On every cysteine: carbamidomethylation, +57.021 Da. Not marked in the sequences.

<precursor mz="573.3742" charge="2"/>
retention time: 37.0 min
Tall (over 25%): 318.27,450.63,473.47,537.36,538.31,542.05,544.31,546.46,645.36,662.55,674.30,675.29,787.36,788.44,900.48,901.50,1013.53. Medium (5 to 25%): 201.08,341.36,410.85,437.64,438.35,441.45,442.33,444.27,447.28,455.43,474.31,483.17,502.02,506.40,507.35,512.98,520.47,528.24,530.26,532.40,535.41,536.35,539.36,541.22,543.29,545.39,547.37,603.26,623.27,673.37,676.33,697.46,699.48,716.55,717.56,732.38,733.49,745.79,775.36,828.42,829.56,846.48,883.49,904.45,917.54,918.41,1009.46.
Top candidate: K(+4.03)ILLNIEHR(+6.02), firm
Theoretical neutral mass: 1144.7326 Da
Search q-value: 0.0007
Source protein: Serine/threonine-protein kinase mTOR (MTOR, P42345)
Residues: 2258-2266
Measured neutral mass: 1144.734 Da
Assignments: 318.27 [y2]; 447.28 [y3]; 674.30 [y5]; 787.36 [y6]; 900.48 [y7]; 450.63 [y7++]; 1013.53 [y8]; 507.35 [y8++]; 699.48 [b6]; 828.42 [b7]; 883.49 [y7-NH3]; 675.29 [y5 iso1]; 788.44 [y6 iso1]; 901.50 [y7 iso1]

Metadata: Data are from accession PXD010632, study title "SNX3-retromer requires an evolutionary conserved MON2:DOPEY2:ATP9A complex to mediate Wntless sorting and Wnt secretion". The sample is from Homo sapiens. Sample details: strain: RPE-1; material: cell lysate; extract: GFP nanotrap immunoprecipitation; silac channels: GFP (light), GFP-SNX3 (medium), GFP-SNX12 (heavy). The enzyme used for digestion was trypsin. Instrument: LTQ Orbitrap Velos, CID. Low-resolution MS/MS; allow 0.5 m/z on fragment masses.